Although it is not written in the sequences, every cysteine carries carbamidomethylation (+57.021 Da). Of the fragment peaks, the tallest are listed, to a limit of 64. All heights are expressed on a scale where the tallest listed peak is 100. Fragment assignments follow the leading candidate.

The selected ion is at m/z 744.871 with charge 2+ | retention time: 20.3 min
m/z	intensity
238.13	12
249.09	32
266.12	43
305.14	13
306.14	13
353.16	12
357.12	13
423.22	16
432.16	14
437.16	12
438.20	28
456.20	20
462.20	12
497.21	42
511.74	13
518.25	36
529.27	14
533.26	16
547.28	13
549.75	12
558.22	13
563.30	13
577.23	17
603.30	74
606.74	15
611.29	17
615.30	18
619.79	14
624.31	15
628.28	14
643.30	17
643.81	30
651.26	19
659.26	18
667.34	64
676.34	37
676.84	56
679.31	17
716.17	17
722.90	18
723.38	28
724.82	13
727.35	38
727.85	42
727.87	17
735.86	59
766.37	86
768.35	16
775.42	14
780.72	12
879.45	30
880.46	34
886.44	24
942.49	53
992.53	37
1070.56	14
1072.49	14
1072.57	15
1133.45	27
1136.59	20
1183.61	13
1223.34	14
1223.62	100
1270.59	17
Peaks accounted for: {"y5": 603.30, "y6 +Y": 766.37, "y7 +L": 879.45, "y8 +L": 992.53, "y10 +GS": 1136.59, "y11 +S": 1223.62, "y12^2+ +Q": 676.34, "b2 +HQ": 266.12, "b3 +S": 353.16, "b5 +GS": 497.21, "b7 +LL": 723.38, "b8 +Y": 886.44, "y12-H2O^2+": 667.34, "b2-NH3": 249.09, "a2": 238.13, "prec-H2O^2+": 735.86, "y12^2+ isotope": 676.84, "y7 isotope": 880.46}
Candidates, best first: {"HQSGSLLYGELER": "high, 99%"}
Modifications: none
Bonds covered: 7 of 12
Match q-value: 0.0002
Observed mass: 1487.727 Da

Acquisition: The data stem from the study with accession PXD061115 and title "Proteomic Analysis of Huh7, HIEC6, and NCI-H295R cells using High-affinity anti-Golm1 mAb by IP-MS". Sample species: Homo sapiens. Conditions of this sample: strain: NCI-H295R; treatment: control IgG pull-down; extract: immunoprecipitation. Digestion was done with trypsin. Measurements were performed with Bruker Daltonics timsTOF series as the instrument.